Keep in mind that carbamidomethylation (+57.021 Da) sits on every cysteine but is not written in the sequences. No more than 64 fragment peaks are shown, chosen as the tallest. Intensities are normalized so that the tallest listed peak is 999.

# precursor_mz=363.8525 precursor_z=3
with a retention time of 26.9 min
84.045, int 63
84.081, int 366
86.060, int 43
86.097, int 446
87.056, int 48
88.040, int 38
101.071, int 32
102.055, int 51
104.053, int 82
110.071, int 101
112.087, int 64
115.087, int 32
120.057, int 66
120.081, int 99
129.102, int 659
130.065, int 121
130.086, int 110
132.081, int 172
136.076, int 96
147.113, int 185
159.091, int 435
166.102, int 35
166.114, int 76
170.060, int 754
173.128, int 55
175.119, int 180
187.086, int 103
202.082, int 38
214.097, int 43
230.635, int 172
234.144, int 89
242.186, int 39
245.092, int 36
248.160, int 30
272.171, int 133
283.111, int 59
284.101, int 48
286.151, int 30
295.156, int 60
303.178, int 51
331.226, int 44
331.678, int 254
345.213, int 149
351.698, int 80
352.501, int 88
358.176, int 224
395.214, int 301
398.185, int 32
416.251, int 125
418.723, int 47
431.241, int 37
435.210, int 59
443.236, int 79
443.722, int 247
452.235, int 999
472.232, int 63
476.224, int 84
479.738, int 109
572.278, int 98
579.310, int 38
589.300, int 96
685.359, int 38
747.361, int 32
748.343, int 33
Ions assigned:
175.119 y1 +R
166.114 y2²⁺ +R
230.635 y3²⁺ +E
589.300 y4 +E
295.156 y4²⁺
351.698 y5²⁺ +I
395.214 y6²⁺ +S
452.235 y7²⁺ +N
443.236 y3-NH3
572.278 y4-NH3
286.151 y4-H2O²⁺
685.359 y5-NH3
443.722 y7-NH3²⁺
284.101 b2-NH3
358.176 parent-NH3³⁺
202.082 internal NS
84.045 immonium E-H2O
86.097 immonium L/I
87.056 immonium N
102.055 immonium E
112.087 immonium R-NH3
159.091 immonium W
ID: WNSIEERR
Confidence: very strong
PTMs: none | Precursor mass error: -0.6 ppm | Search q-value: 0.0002 | From protein: E3 ubiquitin-protein ligase CHIP (STUB1, Q9UNE7) | Species: Homo sapiens | Order taken from the database: none

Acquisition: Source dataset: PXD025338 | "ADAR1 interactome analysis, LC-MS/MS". The sample under study is from Homo sapiens. The proteins had been digested by trypsin. Mass spectrometer: Q Exactive. Fragmentation method: HCD.